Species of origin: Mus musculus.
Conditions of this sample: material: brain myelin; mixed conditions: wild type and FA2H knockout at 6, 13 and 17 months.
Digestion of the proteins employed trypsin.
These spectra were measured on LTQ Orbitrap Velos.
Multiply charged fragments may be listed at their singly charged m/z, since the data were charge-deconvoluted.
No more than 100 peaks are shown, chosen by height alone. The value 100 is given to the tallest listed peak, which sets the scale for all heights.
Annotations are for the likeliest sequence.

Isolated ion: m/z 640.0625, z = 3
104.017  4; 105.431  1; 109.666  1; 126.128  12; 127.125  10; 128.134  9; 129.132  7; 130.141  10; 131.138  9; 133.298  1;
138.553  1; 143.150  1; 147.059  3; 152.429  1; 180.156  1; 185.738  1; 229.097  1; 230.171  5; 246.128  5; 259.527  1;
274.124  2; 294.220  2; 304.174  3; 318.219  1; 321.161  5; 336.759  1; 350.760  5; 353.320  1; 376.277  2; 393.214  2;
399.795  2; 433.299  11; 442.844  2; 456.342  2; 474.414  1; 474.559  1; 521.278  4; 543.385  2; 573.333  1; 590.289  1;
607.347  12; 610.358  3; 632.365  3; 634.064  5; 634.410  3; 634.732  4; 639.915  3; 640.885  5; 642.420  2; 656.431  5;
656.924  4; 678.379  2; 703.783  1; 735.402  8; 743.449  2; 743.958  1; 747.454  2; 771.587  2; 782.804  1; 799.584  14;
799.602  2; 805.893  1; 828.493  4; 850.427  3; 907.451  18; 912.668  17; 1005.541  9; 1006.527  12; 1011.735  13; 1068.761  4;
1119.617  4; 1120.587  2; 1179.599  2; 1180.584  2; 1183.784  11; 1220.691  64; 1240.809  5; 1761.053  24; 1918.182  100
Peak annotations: 376.277 y1 +K[+229.1629]; 433.299 y2 +G; 607.347 y3 +C[+71.0371]; 304.174 y3^2; 678.379 y4 +A; 735.402 y5 +G; 850.427 y6 +D; 907.451 y7 +G; 1006.527 y8 +V; 1119.617 y9 +I; 294.220 b1^2 +[+229.1629]-K[+229.1629]; 350.760 b2^2 +L; 799.584 b3 +V; 912.668 b4 +I; 1011.735 b5 +V; 1068.761 b6 +G; 1183.784 b7 +D; 1240.809 b8 +G; 656.431 b9^2 +A; 743.449 b10^2 +C[+71.0371]; 771.587 a3; 634.064 parent-H2O^3; 1918.182 parent; 230.171 tag ion; 126.128 tag reporter; 127.125 tag reporter; 128.134 tag reporter; 129.132 tag reporter; 130.141 tag reporter; 131.138 tag reporter
Assignment: [+229.1629]-K[+229.1629]LVIVGDGAC[+71.0371]GK[+229.1629] (high, 99%)
Chemical formula: C77[13C]12H155N18[15N]3O22S
Cleavages seen: 11 of 11
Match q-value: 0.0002
Observed mass: 1917.166 Da
Order not fixed by the main ion series: none